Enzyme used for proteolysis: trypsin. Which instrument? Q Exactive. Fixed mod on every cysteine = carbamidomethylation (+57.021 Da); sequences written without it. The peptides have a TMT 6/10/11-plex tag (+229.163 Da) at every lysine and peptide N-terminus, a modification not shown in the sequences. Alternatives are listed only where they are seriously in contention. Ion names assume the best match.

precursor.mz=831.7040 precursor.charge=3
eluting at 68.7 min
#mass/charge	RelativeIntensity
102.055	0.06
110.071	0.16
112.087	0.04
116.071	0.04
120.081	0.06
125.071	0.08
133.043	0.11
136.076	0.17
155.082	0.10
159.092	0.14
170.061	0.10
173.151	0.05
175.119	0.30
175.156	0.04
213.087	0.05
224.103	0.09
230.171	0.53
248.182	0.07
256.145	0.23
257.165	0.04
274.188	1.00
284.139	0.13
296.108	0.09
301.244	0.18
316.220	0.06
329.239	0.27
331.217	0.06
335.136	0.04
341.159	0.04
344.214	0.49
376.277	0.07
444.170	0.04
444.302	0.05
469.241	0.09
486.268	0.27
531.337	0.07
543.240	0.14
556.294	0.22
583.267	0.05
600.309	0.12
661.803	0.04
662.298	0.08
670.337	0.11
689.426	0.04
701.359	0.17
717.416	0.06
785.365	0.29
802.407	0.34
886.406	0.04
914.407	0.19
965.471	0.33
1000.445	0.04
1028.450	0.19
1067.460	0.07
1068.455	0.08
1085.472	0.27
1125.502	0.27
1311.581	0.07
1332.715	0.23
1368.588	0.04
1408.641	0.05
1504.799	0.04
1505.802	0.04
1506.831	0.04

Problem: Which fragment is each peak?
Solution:
175.119  y1
274.188  y2
486.268  y4
600.309  y5
701.359  y6
802.407  y7
965.471  y8
1125.502  y9
1311.581  y10
1408.641  y11
344.214  b1
556.294  b3
670.337  b4
785.365  b5
914.407  b6
1028.450  b7
1085.472  b8
469.241  y4-NH3
1067.460  b8-H2O
1068.455  b8-NH3
316.220  a1
886.406  a6
155.082  GP internal
213.087  PD internal
256.145  PW-CO internal
284.139  PW internal
341.159  GPW internal
444.170  PWC internal
102.055  imm. E
112.087  imm. R-NH3
133.043  imm. C(cam)
136.076  imm. Y
159.092  imm. W
230.171  intact tag

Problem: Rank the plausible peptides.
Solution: NPDNDENGPWCYTTNPDVR [0.99]

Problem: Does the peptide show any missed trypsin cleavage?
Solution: None present.